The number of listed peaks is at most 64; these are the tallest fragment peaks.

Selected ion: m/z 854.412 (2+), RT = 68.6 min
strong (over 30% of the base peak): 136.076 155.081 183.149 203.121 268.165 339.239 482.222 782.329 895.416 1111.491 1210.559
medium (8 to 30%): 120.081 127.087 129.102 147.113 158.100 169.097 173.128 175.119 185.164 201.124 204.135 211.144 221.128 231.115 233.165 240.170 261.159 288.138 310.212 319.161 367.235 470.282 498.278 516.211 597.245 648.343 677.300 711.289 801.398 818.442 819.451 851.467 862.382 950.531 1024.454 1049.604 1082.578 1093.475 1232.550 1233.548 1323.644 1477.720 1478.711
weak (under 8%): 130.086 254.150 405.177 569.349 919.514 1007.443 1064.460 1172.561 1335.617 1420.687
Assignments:
127.087  int(GP-CO)
129.102  y1-H2O
130.086  y1-NH3
136.076  Imm-Y
147.113  y1
155.081  int(GP)
183.149  int(PI-CO)
203.121  a2
204.135  y2
211.144  int(PI)
231.115  b2
254.150  int(VGP)
268.165  int(GPI)
288.138  b3
310.212  int(PIV)
319.161  y3
367.235  int(VGPI)
470.282  a5
482.222  y4
498.278  b5
597.245  y5
711.289  y6
782.329  y7
895.416  y8
1007.443  y9-NH3
1024.454  y9
1093.475  y10-H2O
1111.491  y10
1210.559  y11
1323.644  y12
1420.687  y13
1477.720  y14
1478.711  y14 M+1
Possible identities:
- MVGPIVSELANDYDGK (0.99)
Mods: none; Chemical formula: C74H118N18O26S; Monoisotopic mass: 1706.8185 Da; Cleavages seen: 14 of 15; Species: Segatella baroniae; Precursor neutral mass: 1706.809 Da; Stretches of unproven order: M1-V2

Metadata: The specimen is from Segatella baroniae B14. Sample details: strain: B14; material: cells; medium: M2-B. Proteins were subjected to digestion with trypsin. Fragmentation was carried out by HCD, with Q Exactive HF as the instrument.